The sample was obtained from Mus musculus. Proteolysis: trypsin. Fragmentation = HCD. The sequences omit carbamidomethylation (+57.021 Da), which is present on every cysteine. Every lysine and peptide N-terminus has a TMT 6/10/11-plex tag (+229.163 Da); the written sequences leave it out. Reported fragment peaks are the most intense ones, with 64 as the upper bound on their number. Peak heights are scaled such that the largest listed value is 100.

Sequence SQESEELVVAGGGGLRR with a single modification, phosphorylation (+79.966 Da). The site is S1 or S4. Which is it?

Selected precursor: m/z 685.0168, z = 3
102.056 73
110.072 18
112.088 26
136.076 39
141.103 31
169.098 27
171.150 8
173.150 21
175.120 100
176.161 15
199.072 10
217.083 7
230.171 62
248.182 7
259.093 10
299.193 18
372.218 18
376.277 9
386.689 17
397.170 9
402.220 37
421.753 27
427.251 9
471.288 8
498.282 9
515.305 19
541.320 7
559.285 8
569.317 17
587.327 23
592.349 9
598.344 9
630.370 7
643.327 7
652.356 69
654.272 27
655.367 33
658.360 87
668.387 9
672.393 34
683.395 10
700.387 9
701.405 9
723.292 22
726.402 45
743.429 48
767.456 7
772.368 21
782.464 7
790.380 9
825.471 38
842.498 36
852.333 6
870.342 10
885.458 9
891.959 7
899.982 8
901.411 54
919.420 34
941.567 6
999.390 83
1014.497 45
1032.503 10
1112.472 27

The modification resides on S1; written in full, S(ph)QESEELVVAGGGGLRR. Ion(s) b1 at 397.170, b3 at 654.272 and y14++ at 700.387: match for S1, no match for S4.

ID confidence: firm
Interpreted peaks:
Imm-E: 102.056
Imm-R-NH3: 112.088
y1: 175.120
internal ES-H2O: 199.072
internal ES: 217.083
tag ion: 230.171
internal EE: 259.093
y8++: 372.218
b1: 397.170
y9++: 421.753
b2-H3PO4: 427.251
y10++: 471.288
y5-NH3: 541.320
y12++: 592.349
y6-NH3: 598.344
b4-H3PO4: 643.327
precursor-H3PO4+++: 652.356
b3: 654.272
y7-NH3: 655.367
y7: 672.393
y14++: 700.387
b4-H2O: 723.292
y8-NH3: 726.402
y8: 743.429
b5-H3PO4: 772.368
y9-NH3: 825.471
y9: 842.498
b5-H2O: 852.333
b5: 870.342
b6-H3PO4: 901.411
y10: 941.567
b6: 999.390
b7-H3PO4: 1014.497
b7: 1112.472